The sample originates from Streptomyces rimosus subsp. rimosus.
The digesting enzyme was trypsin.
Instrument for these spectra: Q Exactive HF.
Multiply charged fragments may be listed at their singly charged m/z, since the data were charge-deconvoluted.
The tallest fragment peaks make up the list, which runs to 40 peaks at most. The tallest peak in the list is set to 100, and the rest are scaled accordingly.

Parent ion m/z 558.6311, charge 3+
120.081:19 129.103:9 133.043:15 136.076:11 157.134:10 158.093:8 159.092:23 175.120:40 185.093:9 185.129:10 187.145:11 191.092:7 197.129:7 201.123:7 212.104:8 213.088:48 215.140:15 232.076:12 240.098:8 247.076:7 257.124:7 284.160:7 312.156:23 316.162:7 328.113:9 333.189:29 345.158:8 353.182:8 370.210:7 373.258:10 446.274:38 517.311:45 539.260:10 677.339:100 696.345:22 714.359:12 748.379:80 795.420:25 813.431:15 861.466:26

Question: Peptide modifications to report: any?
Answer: Yes, modified as follows: carbamidomethylation on C10.

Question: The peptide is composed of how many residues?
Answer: Peptide length = 15 residues.

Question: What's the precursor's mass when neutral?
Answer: From (m/z − 1.00728) × 3 we get 1672.871 Da.

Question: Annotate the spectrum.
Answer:
133.043: Imm-C(cam)
157.134: LA-CO internal
158.093: y1-NH3
159.092: Imm-W
175.120: y1
185.129: LA internal
201.123: TV internal
232.076: AC(cam) internal
240.098: b2-NH3
257.124: b2
316.162: y3-NH3
333.189: y3
345.158: WGT internal
353.182: b3-NH3
370.210: b3
446.274: y4
517.311: y5
539.260: b4-NH3
677.339: y6
696.345: b6-H2O
714.359: b6
748.379: y7
795.420: b7-H2O
813.431: b7
861.466: y8

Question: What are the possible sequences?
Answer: QQLWGTVLAC(cam)AIASR (very high)

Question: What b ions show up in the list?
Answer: b2, b3, b6 and b7.

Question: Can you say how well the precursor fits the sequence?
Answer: Referenced to the computed m/z of 558.6312, the error is -0.3 ppm.